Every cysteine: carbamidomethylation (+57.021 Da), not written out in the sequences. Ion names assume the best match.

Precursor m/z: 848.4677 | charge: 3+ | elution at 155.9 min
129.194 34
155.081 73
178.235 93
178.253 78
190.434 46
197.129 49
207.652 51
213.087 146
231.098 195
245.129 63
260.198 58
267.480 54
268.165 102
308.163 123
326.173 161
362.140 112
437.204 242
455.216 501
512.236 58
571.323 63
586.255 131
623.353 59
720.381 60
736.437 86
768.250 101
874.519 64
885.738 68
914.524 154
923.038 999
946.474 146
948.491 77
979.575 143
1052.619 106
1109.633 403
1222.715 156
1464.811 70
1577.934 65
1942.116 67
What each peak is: y9 (1052.619), y10 +G (1109.633), y11 +L (1222.715), y13 +NQ (1464.811), y16^2+ +GIL (874.519), y17^2+ +P (923.038), y18^2+ +L (979.575), b3 +[Gln->pyro-Glu]-QIT (326.173), b4 +E (455.216), b5 +M (586.255), y17-17^2+ (914.524), b3-18 (308.163), b4-18 (437.204), b9-18 (948.491), a2 (197.129), int PG (155.081), int TE-18 (213.087), int TE (231.098), int LPG (268.165), int TEM (362.140), int PGILNQ (623.353)
Suggested sequence: [Gln->pyro-Glu]-QITEMLPGILNQLGPESLTHLKK
Match probability: 90%
Close rivals: none in contention
Theoretical neutral mass: 2542.3829 Da
Precursor error: -0.6 ppm
Intensity explained: 77%
Bond coverage: 9 of 22
From protein: Transcription factor BTF3 homolog (icd-1, Q18885)
Taxon: Caenorhabditis elegans
Precursor neutral mass: 2542.381 Da
Residues whose order the peaks leave open: Q1-T3, G8-L10, N11-Q12, P15-K23

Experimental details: The sample was prepared from Caenorhabditis elegans. Experimental condition: material: whole body; genotype: wild type; treatment: Escherichia coli OP50 (control); time: 12 h post L4 (young adult); medium: peptone-free medium plates. The proteins had been digested by trypsin. The measurements used Orbitrap Fusion Lumos as the mass spectrometer and HCD for fragmentation.